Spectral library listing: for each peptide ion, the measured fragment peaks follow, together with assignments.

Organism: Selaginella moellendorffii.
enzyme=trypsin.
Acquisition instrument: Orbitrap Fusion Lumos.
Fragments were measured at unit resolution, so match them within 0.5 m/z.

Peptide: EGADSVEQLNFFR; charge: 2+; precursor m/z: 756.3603
322.23		14 y(2)
423.43		16
424.33		18
469.52		32 y(3)
523.40		23
541.37		16 b(6)-H2O
583.44		56 y(4)
593.71		17
594.75		19
618.78		17
629.12		21
638.27		15
656.24		16
657.15		14
663.79		20 y(11)(2+)
670.34		22
671.54		15
683.12		25
685.45		19
696.61		37 y(5)
699.68		23
711.84		16
716.71		87
734.22		15
736.16		35
738.67		51
739.59		13
740.80		22
741.82		16
744.10		15
744.83		17
746.87		51
747.76		75 precursor-H2O(2+)
798.67		22 b(8)-H2O
824.61		46 y(6)
825.59		18 y(6) isotope
843.69		14
855.59		29
856.67		22
879.70		17
880.69		13
899.77		15
900.67		21
901.64		16
902.89		14
907.74		13
908.72		15
911.66		30 b(9)-H2O
929.71		24 b(9)
936.64		15 y(7)-NH3
953.73		100 y(7)
954.72		40 y(7) isotope
1025.78		41
1026.79		50
1027.74		25
1043.69		13 b(10)
1052.84		24 y(8)
1059.99		19
1060.91		16
1139.84		20 y(9)
1140.81		15 y(9) isotope
1154.91		14
1172.82		14 b(11)-H2O
1218.70		26
Confidence in the match: confident, 99%

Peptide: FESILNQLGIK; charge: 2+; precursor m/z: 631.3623
249.21		8 a(2)
277.18		19 b(2)
317.30		10 y(3)
346.21		5 b(3)-H2O
430.46		10 y(4)
431.29		7
436.31		9
459.42		13 b(4)-H2O
463.65		8
464.80		11
477.35		7 b(4)
484.50		8
493.49		10 y(9)(2+)
548.77		6
558.59		13 y(5)
562.46		14 a(5)
569.67		9
570.41		9
572.52		10 b(5)-H2O
573.46		8
575.44		7
590.50		14 b(5)
593.15		7
602.76		8
606.69		7
608.11		7
609.15		8
610.33		8
612.65		6
613.62		21
614.34		7
615.56		12
618.40		39
619.53		22
621.73		31
622.64		100 precursor-H2O(2+)
623.58		12
669.33		7
672.54		58 y(6)
673.48		15 y(6) isotope
780.74		6
785.66		70 y(7)
786.69		27 y(7) isotope
797.52		8
807.83		9
815.61		7 b(7)-NH3
840.68		8
853.86		8
863.83		27
864.72		23
865.64		8
871.72		8
894.67		7
898.79		17 y(8)
899.74		9 y(8) isotope
926.76		6
927.69		18 b(8)-H2O
928.73		8
945.70		8 b(8)
946.75		11
968.78		6 y(9)-NH3
985.81		100 y(9)
986.82		46 y(9) isotope
1115.88		16 b(10)
Confidence in the match: confident, 99%

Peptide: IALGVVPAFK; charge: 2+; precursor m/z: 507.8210
185.21		18 b(2)
233.27		7
243.21		11
253.24		5
261.20		7
265.26		26
266.19		5
296.28		9
297.37		7
298.35		13 b(3)
324.21		27
325.26		8
327.21		6
341.45		15
342.26		54
343.31		10
355.31		6 b(4)
374.37		12
405.05		9
415.97		87 y(8)(2+)
425.66		4
426.48		9
446.79		5
453.67		6
454.36		35 b(5)
455.47		7 b(5) isotope
462.42		30 y(4)
463.33		7 y(4) isotope
471.43		6
476.33		19
485.22		4
487.57		4
489.30		34
490.40		17
491.34		5
494.37		5
495.48		9
496.49		6
498.25		12
499.14		31 precursor-H2O(2+)
499.91		8
500.99		7
553.47		17 b(6)
554.45		4 b(6) isotope
557.35		4
561.47		63 y(5)
562.45		14 y(5) isotope
595.84		7
605.01		14
630.70		7
638.59		5
640.69		5
642.53		22 y(6)-H2O
660.54		25 y(6)
661.66		9 y(6) isotope
717.55		86 y(7)
718.64		34 y(7) isotope
755.56		30
830.69		100 y(8)
831.66		47 y(8) isotope
868.79		6
869.61		5
901.95		9
902.75		6
Confidence in the match: confident, 99%

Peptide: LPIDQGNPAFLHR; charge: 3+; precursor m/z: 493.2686
272.23		21
321.65		10
369.60		10 b(7)(2+)
370.94		39 y(6)(2+)
387.30		10
407.53		21
416.41		21
418.38		36 b(8)(2+)
422.58		15
425.32		18 y(3)
432.87		15
442.52		10
444.77		18
450.33		38
454.03		17 b(9)(2+)
455.82		100 y(12)(3+)
464.76		11
466.88		12
469.89		11
471.72		20
474.09		16
475.39		28
478.46		20
479.48		19
481.47		34
482.48		16
483.63		35
484.59		74
485.45		16
486.86		13
520.36		12 y(9)(2+)
534.35		13
546.02		36
550.26		12 b(5)-NH3
560.90		45
572.41		68 y(4)
573.42		24 y(4) isotope
577.78		19 y(10)(2+)
578.39		20
589.46		23
610.55		35
611.43		10
621.54		21
623.39		10
624.46		10 b(6)
626.63		77
627.48		10
629.38		12
634.61		56 y(11)(2+)
652.64		11 b(12)(2+)
675.07		27
675.97		11
683.15		46 y(12)(2+)
683.96		10
718.41		20
738.53		48 b(7)
739.46		22 b(7) isotope
740.52		14
752.53		32
757.62		22
758.57		10
774.65		11
839.66		11
906.73		11
Confidence in the match: confident, 99%